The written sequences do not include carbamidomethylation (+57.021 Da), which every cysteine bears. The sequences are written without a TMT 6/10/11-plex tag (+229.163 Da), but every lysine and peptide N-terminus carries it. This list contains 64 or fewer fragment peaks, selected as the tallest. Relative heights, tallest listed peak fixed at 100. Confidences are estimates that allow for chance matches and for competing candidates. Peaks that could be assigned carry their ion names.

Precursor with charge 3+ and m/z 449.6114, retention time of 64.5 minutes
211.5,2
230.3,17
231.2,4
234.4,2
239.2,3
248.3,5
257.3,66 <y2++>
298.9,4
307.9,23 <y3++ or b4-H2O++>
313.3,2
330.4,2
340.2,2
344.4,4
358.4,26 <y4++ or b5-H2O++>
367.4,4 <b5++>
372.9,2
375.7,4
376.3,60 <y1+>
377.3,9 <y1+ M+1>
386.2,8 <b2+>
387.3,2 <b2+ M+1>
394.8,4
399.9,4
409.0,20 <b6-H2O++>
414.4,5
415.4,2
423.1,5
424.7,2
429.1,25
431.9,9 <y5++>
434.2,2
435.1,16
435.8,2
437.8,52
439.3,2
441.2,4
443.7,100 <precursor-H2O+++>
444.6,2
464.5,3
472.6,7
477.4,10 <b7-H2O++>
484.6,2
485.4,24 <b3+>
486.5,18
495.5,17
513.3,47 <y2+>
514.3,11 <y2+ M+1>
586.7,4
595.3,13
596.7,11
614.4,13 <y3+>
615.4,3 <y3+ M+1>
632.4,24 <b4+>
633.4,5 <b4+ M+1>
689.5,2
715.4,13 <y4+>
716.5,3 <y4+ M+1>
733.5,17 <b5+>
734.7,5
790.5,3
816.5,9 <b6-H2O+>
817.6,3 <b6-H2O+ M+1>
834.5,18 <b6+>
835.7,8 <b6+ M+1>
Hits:
- GVVFTTHK (99%)
PTMs: only the fixed ones
Formula: C57[13C]8H105N13[15N]2O15
Intensity explained: 67%
Bonds covered: 6 of 7
Taxon: Paratrimastix pyriformis
Observed mass: 1345.812 Da
Residues whose order the peaks leave open: G1-V2

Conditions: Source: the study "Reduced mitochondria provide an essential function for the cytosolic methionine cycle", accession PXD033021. The sample was taken from Paratrimastix pyriformis. Digestion was done with trypsin. Acquisition details: instrument Orbitrap Fusion, fragmentation CID. Low-resolution MS/MS; allow 0.5 m/z on fragment masses.